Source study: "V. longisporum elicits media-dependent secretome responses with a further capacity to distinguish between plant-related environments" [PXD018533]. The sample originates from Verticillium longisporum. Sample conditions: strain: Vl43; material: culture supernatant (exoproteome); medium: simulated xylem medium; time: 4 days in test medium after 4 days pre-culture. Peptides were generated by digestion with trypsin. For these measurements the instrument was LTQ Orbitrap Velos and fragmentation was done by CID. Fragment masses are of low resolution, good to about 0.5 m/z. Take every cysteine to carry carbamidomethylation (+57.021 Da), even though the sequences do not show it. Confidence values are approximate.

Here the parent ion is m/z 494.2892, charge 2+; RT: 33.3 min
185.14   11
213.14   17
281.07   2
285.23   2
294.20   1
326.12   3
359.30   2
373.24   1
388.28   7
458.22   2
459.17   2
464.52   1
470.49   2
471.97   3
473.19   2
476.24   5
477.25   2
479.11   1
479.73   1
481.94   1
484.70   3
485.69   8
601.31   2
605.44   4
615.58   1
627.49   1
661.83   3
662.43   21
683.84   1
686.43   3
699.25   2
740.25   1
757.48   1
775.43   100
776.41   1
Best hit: VIIGDLETK (confidence 0.99)
PTMs: none
Elemental formula: C44H78N10O15
Monoisotopic mass: 986.5648 Da
Precursor error: -1.0 ppm
Explained intensity: 75%
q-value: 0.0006
Neutral mass: 986.564 Da
Residues the ladder does not order: V1-I2, D5-K9
Marked peaks: y7+ = 775.43, y6+ = 662.43, b2+ = 213.14, a2+ = 185.14, y7++ = 388.28, y5+ = 605.44, b3+ = 326.12, y3-H2O+ = 359.30, y7+ M+1 = 776.41